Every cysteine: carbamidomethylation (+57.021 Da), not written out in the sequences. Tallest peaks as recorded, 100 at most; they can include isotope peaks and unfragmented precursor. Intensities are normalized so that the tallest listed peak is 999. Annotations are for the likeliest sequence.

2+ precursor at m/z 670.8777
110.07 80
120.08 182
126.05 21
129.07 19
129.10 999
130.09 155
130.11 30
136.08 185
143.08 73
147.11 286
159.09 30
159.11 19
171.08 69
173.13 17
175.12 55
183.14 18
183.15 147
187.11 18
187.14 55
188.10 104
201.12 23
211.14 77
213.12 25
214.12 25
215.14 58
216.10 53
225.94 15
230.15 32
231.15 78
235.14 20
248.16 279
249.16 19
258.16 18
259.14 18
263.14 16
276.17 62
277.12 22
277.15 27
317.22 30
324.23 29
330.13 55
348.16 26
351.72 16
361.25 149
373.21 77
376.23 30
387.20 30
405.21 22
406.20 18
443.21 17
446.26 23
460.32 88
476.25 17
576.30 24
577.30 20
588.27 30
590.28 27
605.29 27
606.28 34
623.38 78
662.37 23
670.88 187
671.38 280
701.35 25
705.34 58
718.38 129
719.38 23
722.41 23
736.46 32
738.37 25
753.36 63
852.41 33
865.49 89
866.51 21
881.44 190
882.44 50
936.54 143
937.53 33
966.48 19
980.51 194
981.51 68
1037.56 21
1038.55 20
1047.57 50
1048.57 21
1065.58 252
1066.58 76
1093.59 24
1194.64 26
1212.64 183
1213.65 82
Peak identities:
imm. F: 120.08
y1-H2O: 129.10
y1-NH3: 130.09
y1-H2O M+1: 130.11
imm. Y: 136.08
y1: 147.11
int LT-CO: 187.14
int LT: 215.14
y2-H2O: 230.15
int YV-CO: 235.14
y2: 248.16
y2 M+1: 249.16
b2-H2O: 258.16
b2-NH3: 259.14
int YV: 263.14
b2: 276.17
int FE: 277.12
int IY: 277.15
int EAE: 330.13
int FEA: 348.16
y3: 361.25
int IYV: 376.23
b3-H2O: 387.20
b3: 405.21
int EIY: 406.20
int EAEI: 443.21
y4: 460.32
b4: 476.25
b5-NH3: 588.27
b5: 605.29
y5: 623.38
precursor-NH3 2+: 662.37
precursor 2+: 670.88
precursor 2+ M+1: 671.38
b6-NH3: 701.35
b6: 718.38
b6 M+1: 719.38
y6: 736.46
y7: 865.49
b7: 881.44
b7 M+1: 882.44
y8: 936.54
b8: 980.51
b8 M+1: 981.51
y9-H2O: 1047.57
y9-H2O M+1: 1048.57
y9: 1065.58
y9 M+1: 1066.58
b9: 1093.59
b10: 1194.64
y10: 1212.64
y10 M+1: 1213.65
Proposed peptide: KFEAEIYVLTK [99%]
Mods: none; Molecular formula: C64H101N13O18; Mass error: +1.6 ppm; Explained intensity: 77%; Neutral mass: 1339.741 Da; Residues whose order the peaks leave open: none

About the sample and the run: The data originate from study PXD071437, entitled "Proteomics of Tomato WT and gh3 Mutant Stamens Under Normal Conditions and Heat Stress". Biological source: Solanum lycopersicum. Experimental condition: strain: Micro-Tom; material: stamens from 10 mm floral buds. Protease for the digest: trypsin. Source instrument: Q Exactive.